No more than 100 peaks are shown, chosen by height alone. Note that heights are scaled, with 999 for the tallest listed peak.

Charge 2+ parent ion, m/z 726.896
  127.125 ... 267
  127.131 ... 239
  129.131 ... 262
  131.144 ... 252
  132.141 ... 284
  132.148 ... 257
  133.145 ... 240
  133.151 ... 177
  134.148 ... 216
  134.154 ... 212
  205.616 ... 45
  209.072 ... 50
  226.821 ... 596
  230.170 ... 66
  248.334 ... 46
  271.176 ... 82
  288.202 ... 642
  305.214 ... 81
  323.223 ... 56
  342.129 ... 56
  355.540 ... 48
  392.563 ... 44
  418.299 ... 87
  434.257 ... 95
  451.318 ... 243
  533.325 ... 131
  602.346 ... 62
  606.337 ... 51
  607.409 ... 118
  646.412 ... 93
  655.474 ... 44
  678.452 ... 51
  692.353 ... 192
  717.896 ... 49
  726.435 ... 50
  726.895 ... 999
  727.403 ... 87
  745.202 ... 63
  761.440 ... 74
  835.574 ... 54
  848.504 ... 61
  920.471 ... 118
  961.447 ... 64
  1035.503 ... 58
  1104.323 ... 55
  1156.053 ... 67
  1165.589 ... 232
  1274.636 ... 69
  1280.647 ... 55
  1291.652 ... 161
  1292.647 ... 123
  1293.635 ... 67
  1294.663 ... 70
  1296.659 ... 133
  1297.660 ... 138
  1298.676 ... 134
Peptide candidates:
- [TMTpro]-LDLDTSTDIR (prob. 75%)
- [TMTpro]-LDIDTSTDIR (prob. 20%)
Neutral mass: 1451.777 Da
Ion assignments (top candidate): [(127.125, "reporter"), (127.131, "reporter"), (129.131, "reporter"), (131.144, "reporter"), (132.141, "reporter"), (132.148, "reporter"), (133.145, "reporter"), (133.151, "reporter"), (134.148, "reporter"), (134.154, "reporter"), (271.176, "y2-NH3+"), (288.202, "y2+"), (305.214, "tag ion"), (418.299, "b1+"), (533.325, "b2+"), (646.412, "b3+"), (692.353, "y6+"), (717.896, "precursor-H2O++"), (726.895, "precursor++"), (727.403, "precursor++ 13C"), (761.440, "b4+"), (920.471, "y8+"), (1035.503, "y9+"), (1165.589, "b8+")]

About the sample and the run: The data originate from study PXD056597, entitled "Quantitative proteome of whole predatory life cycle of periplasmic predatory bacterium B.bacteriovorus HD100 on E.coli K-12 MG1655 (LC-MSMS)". This one is from Bdellovibrio bacteriovorus HD100. The sample: strain: HD100 and K-12 MG1655; material: cell pellet; genotype: wild type; medium: Ca/HEPES buffer. The digestion used trypsin. Recorded on Orbitrap Fusion Lumos.